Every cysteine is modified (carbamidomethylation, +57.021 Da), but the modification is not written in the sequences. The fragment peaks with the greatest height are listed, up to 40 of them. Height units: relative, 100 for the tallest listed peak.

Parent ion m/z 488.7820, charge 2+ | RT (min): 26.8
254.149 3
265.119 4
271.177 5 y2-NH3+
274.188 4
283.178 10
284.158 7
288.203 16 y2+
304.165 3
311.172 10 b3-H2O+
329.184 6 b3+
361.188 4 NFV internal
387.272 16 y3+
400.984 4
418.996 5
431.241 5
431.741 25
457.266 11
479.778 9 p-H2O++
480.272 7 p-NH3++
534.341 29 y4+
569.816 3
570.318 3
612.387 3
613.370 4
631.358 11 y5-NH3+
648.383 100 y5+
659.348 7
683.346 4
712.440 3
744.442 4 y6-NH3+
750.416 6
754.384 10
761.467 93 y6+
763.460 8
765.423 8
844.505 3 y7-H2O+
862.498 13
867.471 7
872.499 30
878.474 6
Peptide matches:
#1 NTLNFVLR (confidence 0.99)
Molecular formula: C44H73N13O12
Backbone bonds with an ion: 5 of 7
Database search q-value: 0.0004
Organism: Myxococcus xanthus
Neutral mass: 975.549 Da
Residues the ladder does not order: N1-T2, L7-R8

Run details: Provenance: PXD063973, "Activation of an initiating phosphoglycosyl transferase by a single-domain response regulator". The material is from Myxococcus xanthus DK 1622. Experimental condition: strain: DK1622 background; material: cells. The proteins underwent trypsin digestion. These are HCD spectra acquired on Orbitrap Exploris 480.